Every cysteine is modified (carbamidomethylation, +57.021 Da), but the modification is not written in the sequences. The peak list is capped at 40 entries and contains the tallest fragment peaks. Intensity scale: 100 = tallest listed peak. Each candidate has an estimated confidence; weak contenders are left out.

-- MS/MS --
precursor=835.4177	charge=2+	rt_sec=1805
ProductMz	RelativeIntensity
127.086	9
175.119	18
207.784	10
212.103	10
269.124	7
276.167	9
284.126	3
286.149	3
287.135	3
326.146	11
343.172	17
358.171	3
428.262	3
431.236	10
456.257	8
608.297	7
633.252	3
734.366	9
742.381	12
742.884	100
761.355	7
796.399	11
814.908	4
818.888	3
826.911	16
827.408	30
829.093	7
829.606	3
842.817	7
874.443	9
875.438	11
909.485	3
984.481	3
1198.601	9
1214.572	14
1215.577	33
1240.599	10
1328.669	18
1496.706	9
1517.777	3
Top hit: ADRLPNELSGGEQQR - 0.99
Mods: none
Calculated mass: 1668.8180 Da
Precursor error: +1.7 ppm
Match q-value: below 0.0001
Protein's organism: Amycolatopsis mediterranei
Observed mass: 1668.821 Da
Peak assignments: 175.119 y1, 286.149 y2-NH3, 326.146 b3-NH3, 343.172 b3, 428.262 a4, 431.236 y3, 456.257 b4, 742.381 y13++, 761.355 y7, 796.399 b7, 826.911 precursor-NH3++, 827.408 precursor-NH3++ isotope, 874.443 y8, 909.485 b8, 1214.572 y11

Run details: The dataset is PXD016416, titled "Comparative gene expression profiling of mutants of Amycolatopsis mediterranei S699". The sample under study is from Amycolatopsis mediterranei S699. Sample conditions: material: cells. Digestion protease: trypsin. Spectra from Q Exactive.